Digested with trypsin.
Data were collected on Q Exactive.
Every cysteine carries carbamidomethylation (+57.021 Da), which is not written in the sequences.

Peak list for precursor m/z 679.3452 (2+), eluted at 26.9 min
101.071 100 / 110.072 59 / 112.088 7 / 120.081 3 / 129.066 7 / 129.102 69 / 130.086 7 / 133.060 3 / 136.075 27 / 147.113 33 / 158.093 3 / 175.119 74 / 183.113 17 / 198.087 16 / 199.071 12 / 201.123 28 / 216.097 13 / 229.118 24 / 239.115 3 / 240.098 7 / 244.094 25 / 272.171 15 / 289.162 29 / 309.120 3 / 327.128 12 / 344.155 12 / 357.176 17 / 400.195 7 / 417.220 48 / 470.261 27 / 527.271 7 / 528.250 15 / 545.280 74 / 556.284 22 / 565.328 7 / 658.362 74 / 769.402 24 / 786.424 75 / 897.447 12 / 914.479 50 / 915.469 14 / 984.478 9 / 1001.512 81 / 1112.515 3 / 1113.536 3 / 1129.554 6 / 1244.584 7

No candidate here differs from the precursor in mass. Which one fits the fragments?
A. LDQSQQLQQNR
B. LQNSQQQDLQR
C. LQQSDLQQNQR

Best fit: A
b and y ion matches: 11 for A, 3 for B and 5 for C.

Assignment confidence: confident
Fragment ions: imm(Q) (101.071), imm(R-NH3) (112.088), y1-NH3 (158.093), y1 (175.119), internal QS-H2O (198.087), a2 (201.123), internal QS (216.097), b2 (229.118), internal DQ (244.094), y2 (289.162), internal QSQ (344.155), b3 (357.176), y3-NH3 (400.195), y3 (417.220), y4-H2O (527.271), y4-NH3 (528.250), y4 (545.280), y9-H2O(2+) (556.284), y5 (658.362), y6-NH3 (769.402), y6 (786.424), y7-NH3 (897.447), y7 (914.479), y8-NH3 (984.478), y8 (1001.512), y10 (1244.584)